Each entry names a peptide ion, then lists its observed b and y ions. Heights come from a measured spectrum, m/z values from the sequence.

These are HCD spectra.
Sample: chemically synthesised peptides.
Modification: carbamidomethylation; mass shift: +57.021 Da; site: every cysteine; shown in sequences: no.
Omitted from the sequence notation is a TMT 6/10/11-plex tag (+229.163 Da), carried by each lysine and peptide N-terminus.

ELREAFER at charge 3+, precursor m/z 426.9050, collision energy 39
<peaks>
175.119=100 (y1)
226.119=7 (y3^2+)
304.162=14 (y2)
314.703=19 (b3^2+)
359.213=54 (b1)
379.224=13 (b4^2+)
404.209=3 (y6^2+)
414.742=19 (b5^2+)
451.230=25 (y3)
460.751=52 (y7^2+)
472.297=19 (b2)
488.277=15 (b6^2+)
522.267=27 (y4)
552.798=17 (b7^2+)
651.310=17 (y5)
828.478=1 (b5)
</peaks>

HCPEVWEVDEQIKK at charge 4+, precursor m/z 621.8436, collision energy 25
<peaks>
264.134=3 (b2^2+)
312.660=1 (b3^2+)
367.229=5 (b1)
367.270=18 (y2^2+)
376.276=11 (y1)
377.181=69 (b4^2+)
423.812=16 (y3^2+)
426.715=59 (b5^2+)
439.943=2 (y7^3+)
482.957=1 (y8^3+)
487.842=18 (y4^2+)
519.755=25 (b6^2+)
527.260=17 (b2)
544.984=19 (y9^3+)
552.363=31 (y5^2+)
578.006=3 (y10^3+)
584.276=76 (b7^2+)
609.877=98 (y6^2+)
633.811=16 (b8^2+)
653.371=9 (y12^3+)
659.411=100 (y7^2+)
691.324=8 (b9^2+)
703.700=1 (b13^3+)
706.715=3 (y13^3+)
723.932=87 (y8^2+)
753.355=18 (b4)
755.845=4 (b10^2+)
816.972=98 (y9^2+)
819.875=4 (b11^2+)
852.424=45 (b5)
866.506=25 (y10^2+)
876.417=2 (b12^2+)
931.027=3 (y11^2+)
1038.503=8 (b6)
1167.545=5 (b7)
</peaks>

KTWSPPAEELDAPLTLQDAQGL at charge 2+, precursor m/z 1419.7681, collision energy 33
<peaks>
317.182=9 (y3)
587.428=27 (b1)
631.305=9 (y6)
688.476=5 (b2)
744.389=5 (y7)
856.967=95 (b11^2+)
874.555=21 (b3)
892.485=100 (b12^2+)
941.012=14 (b13^2+)
961.587=87 (b4)
997.554=22 (b14^2+)
1048.077=16 (b15^2+)
1055.573=20 (y10)
1104.620=6 (b16^2+)
1226.162=12 (b18^2+)
1261.681=5 (b19^2+)
1325.710=6 (b20^2+)
1355.772=11 (b8)
1484.815=10 (b9)
1712.926=13 (b11)
1783.963=13 (b12)
</peaks>

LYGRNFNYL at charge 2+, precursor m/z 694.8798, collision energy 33
<peaks>
132.102=5 (y1)
295.165=39 (y2)
343.254=76 (b1)
360.224=27 (b4^2+)
417.245=28 (b5^2+)
490.779=10 (b6^2+)
506.318=31 (b2)
547.801=100 (b7^2+)
563.339=13 (b3)
629.333=99 (b8^2+)
719.440=8 (b4)
826.421=2 (y6)
833.483=3 (b5)
883.442=17 (y7)
980.552=4 (b6)
1046.505=58 (y8)
1094.594=12 (b7)
</peaks>

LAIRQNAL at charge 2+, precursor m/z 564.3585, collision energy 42
<peaks>
132.102=13 (y1)
203.139=10 (y2)
342.242=27 (b4^2+)
343.254=40 (b1)
406.271=7 (b5^2+)
414.291=100 (b2)
463.293=19 (b6^2+)
498.811=7 (b7^2+)
527.375=65 (b3)
601.342=11 (y5)
683.477=9 (b4)
714.426=8 (y6)
785.463=33 (y7)
</peaks>